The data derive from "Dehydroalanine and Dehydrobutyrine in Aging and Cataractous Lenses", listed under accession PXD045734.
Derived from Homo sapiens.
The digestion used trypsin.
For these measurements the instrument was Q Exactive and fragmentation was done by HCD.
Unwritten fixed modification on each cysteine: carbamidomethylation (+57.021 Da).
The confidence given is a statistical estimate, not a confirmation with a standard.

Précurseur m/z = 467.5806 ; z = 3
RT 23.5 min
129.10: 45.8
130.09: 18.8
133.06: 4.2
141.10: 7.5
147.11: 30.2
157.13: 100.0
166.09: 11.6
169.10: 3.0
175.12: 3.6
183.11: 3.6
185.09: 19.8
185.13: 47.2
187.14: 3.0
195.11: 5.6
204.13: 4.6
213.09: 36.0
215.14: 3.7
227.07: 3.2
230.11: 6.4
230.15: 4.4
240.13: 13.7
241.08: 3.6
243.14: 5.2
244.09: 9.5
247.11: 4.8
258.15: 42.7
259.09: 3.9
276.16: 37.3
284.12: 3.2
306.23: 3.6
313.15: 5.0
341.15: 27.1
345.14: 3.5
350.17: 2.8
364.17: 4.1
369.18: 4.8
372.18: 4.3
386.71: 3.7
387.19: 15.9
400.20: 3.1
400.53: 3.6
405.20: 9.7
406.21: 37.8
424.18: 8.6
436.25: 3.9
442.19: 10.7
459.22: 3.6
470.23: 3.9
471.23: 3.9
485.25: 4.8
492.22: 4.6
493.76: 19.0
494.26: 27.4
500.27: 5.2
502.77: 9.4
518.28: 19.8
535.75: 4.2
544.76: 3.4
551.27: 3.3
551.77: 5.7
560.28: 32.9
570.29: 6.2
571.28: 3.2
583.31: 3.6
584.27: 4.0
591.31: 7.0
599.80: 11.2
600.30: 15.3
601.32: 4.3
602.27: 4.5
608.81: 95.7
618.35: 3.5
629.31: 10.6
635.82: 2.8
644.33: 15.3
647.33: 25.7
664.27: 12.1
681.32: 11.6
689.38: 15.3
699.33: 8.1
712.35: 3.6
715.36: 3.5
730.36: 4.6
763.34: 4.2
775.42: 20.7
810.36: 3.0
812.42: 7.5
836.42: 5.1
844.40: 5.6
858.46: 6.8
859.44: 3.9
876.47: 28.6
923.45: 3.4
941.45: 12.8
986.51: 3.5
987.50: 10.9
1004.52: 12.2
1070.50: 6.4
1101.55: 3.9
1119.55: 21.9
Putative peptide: LAPN[Deamidated]QTKELEEK (firm)
Monoisotopic mass: 1399.7195 Da | Error: +0.4 ppm | Cleavages seen: 11 of 11 | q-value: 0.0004 | Source protein: Protein 4.1 (EPB41, P11171) | Position in protein: 355-366 | Organism: Homo sapiens | Precursor neutral mass: 1399.720 Da | Stretches of unproven order: none
Ion assignments:
m/z 129.10: y1-H2O
m/z 130.09: y1-NH3
m/z 141.10: int(AP-CO)
m/z 147.11: y1
m/z 157.13: a2
m/z 169.10: int(AP)
m/z 185.09: int(PN[Deamidated]-CO)
m/z 185.13: b2
m/z 213.09: int(PN[Deamidated])
m/z 215.14: int(EL-CO)
m/z 230.11: int(QT)
m/z 230.15: int(TK)
m/z 241.08: int(EE-H2O)
m/z 243.14: int(EL)
m/z 244.09: int(N[Deamidated]Q)
m/z 258.15: y2-H2O
m/z 259.09: int(EE)
m/z 276.16: y2
m/z 284.12: int(APN[Deamidated])
m/z 341.15: int(PN[Deamidated]Q)
m/z 345.14: int(N[Deamidated]QT)
m/z 372.18: int(ELE)
m/z 387.19: y3-H2O
m/z 405.20: y3
m/z 406.21: y10(3+)
m/z 442.19: int(PN[Deamidated]QT)
m/z 493.76: y8-H2O(2+)
m/z 494.26: y8-NH3(2+)
m/z 500.27: y4-H2O
m/z 502.77: y8(2+)
m/z 518.28: y4
m/z 551.27: y9-H2O(2+)
m/z 551.77: y9-NH3(2+)
m/z 560.28: y9(2+)
m/z 570.29: int(PN[Deamidated]QTK)
m/z 599.80: y10-H2O(2+)
m/z 600.30: y10-NH3(2+)
m/z 608.81: y10(2+)
m/z 629.31: y5-H2O
m/z 644.33: y11(2+)
m/z 647.33: y5
m/z 699.33: int(PN[Deamidated]QTKE)
m/z 775.42: y6
m/z 858.46: y7-H2O
m/z 859.44: y7-NH3
m/z 876.47: y7
m/z 986.51: y8-H2O
m/z 987.50: y8-NH3
m/z 1004.52: y8
m/z 1101.55: y9-H2O
m/z 1119.55: y9